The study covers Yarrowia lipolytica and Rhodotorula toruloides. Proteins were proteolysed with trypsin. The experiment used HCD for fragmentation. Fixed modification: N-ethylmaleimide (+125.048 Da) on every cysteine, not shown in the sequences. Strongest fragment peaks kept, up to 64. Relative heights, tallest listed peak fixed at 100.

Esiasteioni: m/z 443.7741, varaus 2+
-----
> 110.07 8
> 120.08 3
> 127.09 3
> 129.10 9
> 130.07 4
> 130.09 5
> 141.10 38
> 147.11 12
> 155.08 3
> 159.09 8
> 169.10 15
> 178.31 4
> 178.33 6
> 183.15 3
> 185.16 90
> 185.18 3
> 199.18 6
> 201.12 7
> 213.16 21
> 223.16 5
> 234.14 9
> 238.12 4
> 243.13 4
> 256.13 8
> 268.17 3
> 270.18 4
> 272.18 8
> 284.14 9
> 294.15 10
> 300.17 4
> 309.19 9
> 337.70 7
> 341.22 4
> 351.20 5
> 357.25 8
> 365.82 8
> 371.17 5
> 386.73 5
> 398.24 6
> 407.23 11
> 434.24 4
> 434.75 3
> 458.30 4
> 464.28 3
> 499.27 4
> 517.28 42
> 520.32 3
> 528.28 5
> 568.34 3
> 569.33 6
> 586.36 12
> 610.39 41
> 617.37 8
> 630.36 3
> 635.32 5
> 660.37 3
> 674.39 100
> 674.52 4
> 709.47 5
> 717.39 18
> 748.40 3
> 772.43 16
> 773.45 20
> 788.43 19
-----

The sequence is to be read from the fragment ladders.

A neutral mass of 885.534 Da follows from the precursor at m/z 443.7741 with charge 2+.

y series read C-terminus first; origin at water plus a proton (19.018):
y1 147.11: +128.09 = K
y2 294.15: +147.04 = M(+15.99)
y3 407.23: +113.08 = L/I
y4 520.32: +113.09 = L/I
y5 617.37: +97.05 = P
y6 674.39: +57.02 = G
Last y ion to whole peptide (MH+): 212.15 = possibly L/I + V (order not shown)

Series: b; read from: N-terminus; start: a proton (1.007):
b2 213.16: +212.15 = possibly L/I + V (order not shown)
b3 270.18: +57.02 = G

From these steps alone: (212.15 Da)GPLLM(+15.99)K. Leu and Ile weigh the same, so both are written L.

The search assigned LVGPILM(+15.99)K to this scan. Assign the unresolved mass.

212.15: LV, 212.152 by calculation
Total: 885.536 Da calculated, 885.534 Da from the precursor.

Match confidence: 99%
Assigned peaks: 127.09 -> int. GP-CO, 129.10 -> y1-H2O, 130.09 -> y1-NH3, 147.11 -> y1, 155.08 -> int. GP, 185.16 -> a2, 213.16 -> b2, 270.18 -> b3, 294.15 -> y2, 309.19 -> y5²⁺, 337.70 -> y6²⁺, 407.23 -> y3, 520.32 -> y4, 610.39 -> y6-CH4SO, 617.37 -> y5, 674.39 -> y6